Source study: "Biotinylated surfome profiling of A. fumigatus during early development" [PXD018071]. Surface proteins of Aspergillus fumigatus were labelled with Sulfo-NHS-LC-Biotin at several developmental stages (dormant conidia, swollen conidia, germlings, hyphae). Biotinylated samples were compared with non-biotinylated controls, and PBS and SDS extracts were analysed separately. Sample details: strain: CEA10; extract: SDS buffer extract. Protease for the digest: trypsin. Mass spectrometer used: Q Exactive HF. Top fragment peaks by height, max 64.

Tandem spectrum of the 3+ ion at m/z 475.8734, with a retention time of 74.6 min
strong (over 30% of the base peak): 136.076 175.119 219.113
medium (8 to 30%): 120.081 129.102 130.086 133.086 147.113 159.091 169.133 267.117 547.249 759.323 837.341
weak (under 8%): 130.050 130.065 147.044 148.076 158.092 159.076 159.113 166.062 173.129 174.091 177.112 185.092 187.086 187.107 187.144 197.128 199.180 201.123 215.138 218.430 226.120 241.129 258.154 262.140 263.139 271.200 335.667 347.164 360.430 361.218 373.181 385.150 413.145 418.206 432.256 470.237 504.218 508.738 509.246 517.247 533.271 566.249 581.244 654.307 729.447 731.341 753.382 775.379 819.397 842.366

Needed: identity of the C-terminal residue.
Residue: arginine (R).

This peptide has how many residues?
It has 11 residues.

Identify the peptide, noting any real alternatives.
YMDTRPDEQDR [secure, 98%]

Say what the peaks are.
immonium Y = 136.076, y1-NH3 = 158.092, y1 = 175.119, a2 = 267.117, DTR internal = 373.181, y3 = 418.206, DTRP internal = 470.237, MDTR internal = 504.218, y8^2 = 508.738, y4 = 547.249, y9^2 = 566.249, y6 = 759.323

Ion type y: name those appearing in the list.
y1, y3, y4, y6, y8 and y9.

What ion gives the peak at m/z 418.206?
At m/z 418.206 the ion is y3, which denotes the last 3 residues (QDR), charge 1+.

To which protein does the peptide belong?
Elongation factor 2 (COT3, A0A8H4IDG8), residues 56 to 66.